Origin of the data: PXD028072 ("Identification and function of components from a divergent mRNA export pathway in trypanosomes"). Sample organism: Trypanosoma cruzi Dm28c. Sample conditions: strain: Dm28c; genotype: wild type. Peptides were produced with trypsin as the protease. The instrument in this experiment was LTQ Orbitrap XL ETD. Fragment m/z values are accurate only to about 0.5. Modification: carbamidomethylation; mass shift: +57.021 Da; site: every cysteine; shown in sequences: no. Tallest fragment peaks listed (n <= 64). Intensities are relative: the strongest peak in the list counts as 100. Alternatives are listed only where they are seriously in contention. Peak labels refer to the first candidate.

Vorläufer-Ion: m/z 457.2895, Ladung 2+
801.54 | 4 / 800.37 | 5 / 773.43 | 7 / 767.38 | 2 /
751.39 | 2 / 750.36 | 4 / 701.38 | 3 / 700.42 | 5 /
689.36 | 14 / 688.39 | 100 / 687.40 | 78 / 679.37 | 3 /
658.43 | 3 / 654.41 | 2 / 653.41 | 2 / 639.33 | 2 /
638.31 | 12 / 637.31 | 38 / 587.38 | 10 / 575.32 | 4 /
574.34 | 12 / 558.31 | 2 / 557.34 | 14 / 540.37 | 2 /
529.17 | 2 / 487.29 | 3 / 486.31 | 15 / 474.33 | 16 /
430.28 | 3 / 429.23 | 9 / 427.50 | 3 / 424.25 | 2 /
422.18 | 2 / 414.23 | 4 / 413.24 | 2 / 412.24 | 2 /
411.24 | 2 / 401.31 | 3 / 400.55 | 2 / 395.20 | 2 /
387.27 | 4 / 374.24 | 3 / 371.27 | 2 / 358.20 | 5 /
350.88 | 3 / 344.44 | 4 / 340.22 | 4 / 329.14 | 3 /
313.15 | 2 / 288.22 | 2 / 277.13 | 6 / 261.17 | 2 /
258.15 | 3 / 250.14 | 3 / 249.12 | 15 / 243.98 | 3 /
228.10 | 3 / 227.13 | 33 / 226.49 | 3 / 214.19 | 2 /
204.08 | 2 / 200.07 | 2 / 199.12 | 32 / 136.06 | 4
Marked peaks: {"y2 +NK": 261.17, "y3 +I": 374.24, "y5 +EA": 574.34, "y6 +L": 687.40, "y7 +L": 800.37, "b2 +IL": 227.13, "b3 +L": 340.22, "b5 +EA": 540.37, "b6 +I": 653.41, "y5-NH3": 557.34, "b7-NH3": 750.36, "a2": 199.12, "y5-NH3 isotope": 558.31, "y5 isotope": 575.32, "b7-NH3 isotope": 751.39}
Proposed peptides:
#1 ILLEAINK, 50%
#2 IILEAINK, 50%
The sequence fits with Ile and with Leu.